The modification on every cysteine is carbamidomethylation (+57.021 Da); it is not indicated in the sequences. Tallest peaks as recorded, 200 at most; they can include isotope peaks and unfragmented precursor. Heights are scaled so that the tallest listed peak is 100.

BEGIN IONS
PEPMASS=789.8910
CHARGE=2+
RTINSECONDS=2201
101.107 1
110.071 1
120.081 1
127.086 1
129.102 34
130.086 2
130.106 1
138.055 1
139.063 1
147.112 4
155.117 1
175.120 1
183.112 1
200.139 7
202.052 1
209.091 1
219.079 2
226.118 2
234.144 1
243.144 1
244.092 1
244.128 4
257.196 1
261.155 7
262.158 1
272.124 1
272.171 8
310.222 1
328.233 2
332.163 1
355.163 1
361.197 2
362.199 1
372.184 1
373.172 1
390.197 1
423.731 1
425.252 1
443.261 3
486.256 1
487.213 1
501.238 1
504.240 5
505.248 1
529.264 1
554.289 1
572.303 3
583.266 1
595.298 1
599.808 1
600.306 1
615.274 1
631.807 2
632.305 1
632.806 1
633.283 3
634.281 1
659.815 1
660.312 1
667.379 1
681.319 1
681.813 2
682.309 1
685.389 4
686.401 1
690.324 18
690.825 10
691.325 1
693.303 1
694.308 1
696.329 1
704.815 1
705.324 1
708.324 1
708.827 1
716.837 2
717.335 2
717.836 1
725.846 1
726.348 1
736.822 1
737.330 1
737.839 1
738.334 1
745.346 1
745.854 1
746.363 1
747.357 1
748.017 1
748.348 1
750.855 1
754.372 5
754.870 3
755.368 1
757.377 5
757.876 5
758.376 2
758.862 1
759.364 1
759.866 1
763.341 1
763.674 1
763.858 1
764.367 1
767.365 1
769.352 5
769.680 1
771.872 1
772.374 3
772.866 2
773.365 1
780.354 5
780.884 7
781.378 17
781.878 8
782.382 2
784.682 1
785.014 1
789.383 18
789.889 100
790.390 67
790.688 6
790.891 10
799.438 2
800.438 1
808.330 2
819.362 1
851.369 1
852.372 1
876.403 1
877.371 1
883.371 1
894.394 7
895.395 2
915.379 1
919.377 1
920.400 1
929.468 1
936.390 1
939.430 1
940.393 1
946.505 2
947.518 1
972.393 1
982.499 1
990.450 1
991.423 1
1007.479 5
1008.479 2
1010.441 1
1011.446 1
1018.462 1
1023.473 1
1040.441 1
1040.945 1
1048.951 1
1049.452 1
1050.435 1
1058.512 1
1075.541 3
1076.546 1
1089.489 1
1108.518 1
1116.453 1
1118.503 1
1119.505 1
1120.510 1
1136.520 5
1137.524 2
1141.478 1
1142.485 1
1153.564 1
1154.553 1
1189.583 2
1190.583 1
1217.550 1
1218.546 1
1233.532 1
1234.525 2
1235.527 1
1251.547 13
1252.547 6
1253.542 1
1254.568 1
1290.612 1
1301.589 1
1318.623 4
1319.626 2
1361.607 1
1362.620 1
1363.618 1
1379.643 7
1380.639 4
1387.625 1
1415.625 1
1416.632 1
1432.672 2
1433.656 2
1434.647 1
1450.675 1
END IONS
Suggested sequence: AKKDELNFENENK
Certainty: 99%
PTMs: none; Chemical formula: C67H107N19O25; Monoisotopic mass: 1577.7686 Da; Share of listed intensity explained: 75%; Backbone bonds with an ion: 12 of 12; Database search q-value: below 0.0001; Measured neutral mass: 1577.767 Da; Stretches of unproven order: none
Identified fragments: 101.107 immonium K; 120.081 immonium F; 129.102 y1-18; 130.086 y1-17; 130.106 y1-18 M+1; 147.112 y1; 183.112 b2-17; 200.139 b2; 243.144 y2-18; 244.092 int. EN; 244.128 y2-17; 257.196 int. KK; 261.155 y2; 262.158 y2 M+1; 310.222 b3-18; 328.233 b3; 372.184 y3-18; 373.172 y3-17; 390.197 y3; 425.252 b4-18; 443.261 b4; 486.256 int. KDEL; 487.213 y4-17; 504.240 y4; 505.248 y4 M+1; 529.264 b9-18^2+; 554.289 b5-18; 572.303 b5; 595.298 b10^2+; 615.274 y5-18; 633.283 y5; 634.281 y5 M+1; 659.815 b11^2+; 660.312 b11^2+ M+1; 667.379 b6-18; 681.319 y11-18^2+; 681.813 y11-17^2+; 682.309 y11-17^2+ M+1; 685.389 b6; 690.324 y11^2+; 690.825 y11^2+ M+1; 691.325 y11^2+ M+2; 708.324 b12-17^2+; 708.827 b12-17^2+ M+1; 716.837 b12^2+; 717.335 b12^2+ M+1; 717.836 b12^2+ M+2; 745.854 y12-17^2+; 754.372 y12^2+; 754.870 y12^2+ M+1; 755.368 y12^2+ M+2; 780.354 y6; 780.884 parent-18^2+; 781.378 parent-17^2+; 781.878 parent-17^2+ M+1; 782.382 parent-17^2+ M+2; 789.889 parent^2+; 790.390 parent^2+ M+1; 790.891 parent^2+ M+2; 877.371 y7-17; 894.394 y7; 895.395 y7 M+1; 929.468 b8-17; 946.505 b8; 990.450 y8-17; 1007.479 y8; 1008.479 y8 M+1; 1058.512 b9-17; 1075.541 b9; 1076.546 b9 M+1; 1118.503 y9-18; 1136.520 y9; 1137.524 y9 M+1; 1189.583 b10; 1190.583 b10 M+1; 1233.532 y10-18; 1234.525 y10-17; 1235.527 y10-17 M+1; 1251.547 y10; 1252.547 y10 M+1; 1253.542 y10 M+2; 1301.589 b11-17; 1318.623 b11; 1319.626 b11 M+1; 1362.620 y11-17; 1363.618 y11-17 M+1; 1379.643 y11; 1380.639 y11 M+1; 1432.672 b12

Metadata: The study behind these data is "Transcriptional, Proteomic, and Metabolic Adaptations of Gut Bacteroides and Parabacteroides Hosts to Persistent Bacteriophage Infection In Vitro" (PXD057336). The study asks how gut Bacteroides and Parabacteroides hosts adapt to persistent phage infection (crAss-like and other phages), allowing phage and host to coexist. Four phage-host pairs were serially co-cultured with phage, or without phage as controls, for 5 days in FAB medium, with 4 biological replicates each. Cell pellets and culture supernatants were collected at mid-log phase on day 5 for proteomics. enzyme=trypsin. Spectra from Orbitrap Exploris 480, fragmentation method HCD.